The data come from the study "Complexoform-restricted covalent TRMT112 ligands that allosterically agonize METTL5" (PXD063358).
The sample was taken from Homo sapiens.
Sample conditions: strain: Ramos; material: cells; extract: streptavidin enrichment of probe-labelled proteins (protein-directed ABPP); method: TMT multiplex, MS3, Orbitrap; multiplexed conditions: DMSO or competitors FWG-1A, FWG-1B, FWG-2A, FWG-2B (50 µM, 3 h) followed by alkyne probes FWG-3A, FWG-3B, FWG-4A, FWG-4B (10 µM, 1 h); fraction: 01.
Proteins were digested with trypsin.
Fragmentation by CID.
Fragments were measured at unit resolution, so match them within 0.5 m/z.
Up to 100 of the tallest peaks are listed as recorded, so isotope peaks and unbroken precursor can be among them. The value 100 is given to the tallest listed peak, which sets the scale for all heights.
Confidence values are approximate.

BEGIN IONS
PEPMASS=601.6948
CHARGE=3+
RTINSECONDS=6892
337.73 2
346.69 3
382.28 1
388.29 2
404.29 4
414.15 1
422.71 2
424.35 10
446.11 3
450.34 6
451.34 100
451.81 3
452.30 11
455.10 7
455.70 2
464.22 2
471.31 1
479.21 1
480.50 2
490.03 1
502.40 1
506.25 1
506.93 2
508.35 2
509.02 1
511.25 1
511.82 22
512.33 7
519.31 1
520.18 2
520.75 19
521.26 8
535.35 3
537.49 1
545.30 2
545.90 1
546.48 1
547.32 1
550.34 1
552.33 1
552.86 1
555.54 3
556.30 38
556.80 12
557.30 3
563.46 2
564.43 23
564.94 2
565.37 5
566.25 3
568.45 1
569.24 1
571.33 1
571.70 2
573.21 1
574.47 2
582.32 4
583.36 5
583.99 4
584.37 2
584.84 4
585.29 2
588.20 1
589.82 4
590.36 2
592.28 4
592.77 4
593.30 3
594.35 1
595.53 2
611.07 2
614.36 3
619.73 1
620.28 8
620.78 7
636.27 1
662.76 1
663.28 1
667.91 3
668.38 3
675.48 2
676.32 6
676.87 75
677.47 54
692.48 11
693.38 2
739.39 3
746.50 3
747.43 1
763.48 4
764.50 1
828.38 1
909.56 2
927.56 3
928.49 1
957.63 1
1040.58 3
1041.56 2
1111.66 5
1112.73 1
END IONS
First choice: (+304.21)-VMGFSTLAQLK(+304.21) [almost certain, 99%]
Modified residues: a TMTpro tag on the N-terminus and a TMTpro tag on K11
Formula: C70[13C]14H141N15[15N]4O21S
Theoretical neutral mass: 1802.0621 Da
Matched intensity: 56%
Protein match: B-cell antigen receptor complex-associated protein beta chain (CD79B, P40259)
Position in protein: 142-152
Organism: Homo sapiens
Precursor neutral mass: 1802.063 Da
Order not shown by the fragments: S5-T6
Identified fragments: 404.29 = b1 | 451.34 = y1 | 511.82 = b7-H2O^2 | 520.75 = b7^2 | 535.35 = b2 | 556.30 = b8^2 | 564.43 = y2 | 592.28 = b3 | 620.28 = b9^2 | 675.48 = y3-NH3 | 676.87 = b10^2 | 692.48 = y3 | 693.38 = y3 13C | 739.39 = b4 | 746.50 = y4-NH3 | 747.43 = y4-NH3 13C | 763.48 = y4 | 764.50 = y4 13C | 927.56 = b6 | 928.49 = b6 13C | 1040.58 = b7 | 1041.56 = b7 13C | 1111.66 = b8 | 1112.73 = b8 13C